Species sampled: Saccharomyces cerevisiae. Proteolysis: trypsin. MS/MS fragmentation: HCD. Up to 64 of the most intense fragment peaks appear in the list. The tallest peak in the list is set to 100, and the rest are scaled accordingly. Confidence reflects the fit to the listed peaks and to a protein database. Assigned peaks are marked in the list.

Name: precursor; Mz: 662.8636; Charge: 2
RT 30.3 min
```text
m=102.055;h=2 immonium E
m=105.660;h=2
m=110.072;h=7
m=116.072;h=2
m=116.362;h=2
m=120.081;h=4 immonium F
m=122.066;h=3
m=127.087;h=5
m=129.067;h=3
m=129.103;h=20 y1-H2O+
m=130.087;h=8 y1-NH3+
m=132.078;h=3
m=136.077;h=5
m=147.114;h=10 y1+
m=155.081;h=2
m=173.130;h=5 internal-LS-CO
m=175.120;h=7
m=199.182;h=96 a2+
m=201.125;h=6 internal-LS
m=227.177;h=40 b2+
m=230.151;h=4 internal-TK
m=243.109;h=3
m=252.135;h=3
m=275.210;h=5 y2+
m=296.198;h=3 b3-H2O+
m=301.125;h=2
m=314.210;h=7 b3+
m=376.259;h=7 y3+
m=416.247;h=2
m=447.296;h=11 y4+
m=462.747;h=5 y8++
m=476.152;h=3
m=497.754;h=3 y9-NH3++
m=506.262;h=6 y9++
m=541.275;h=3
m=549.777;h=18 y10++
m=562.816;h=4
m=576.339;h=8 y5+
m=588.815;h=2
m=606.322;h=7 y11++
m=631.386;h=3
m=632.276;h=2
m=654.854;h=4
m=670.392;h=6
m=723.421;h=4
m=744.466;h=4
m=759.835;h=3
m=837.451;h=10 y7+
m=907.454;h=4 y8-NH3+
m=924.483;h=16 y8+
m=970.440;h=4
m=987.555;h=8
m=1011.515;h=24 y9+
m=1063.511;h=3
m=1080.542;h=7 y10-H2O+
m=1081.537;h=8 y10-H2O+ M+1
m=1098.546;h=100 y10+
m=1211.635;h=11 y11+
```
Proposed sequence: LLSSSNFEATKK
Confidence in the match: almost certain, 99%
Calculated monoisotopic mass: 1323.7034 Da
Mass error: +7.0 ppm
Protein: Cytochrome b-c1 complex subunit 1, mitochondrial (COR1, P07256)
Observed mass: 1323.713 Da
Residues the ladder does not order: N6-F7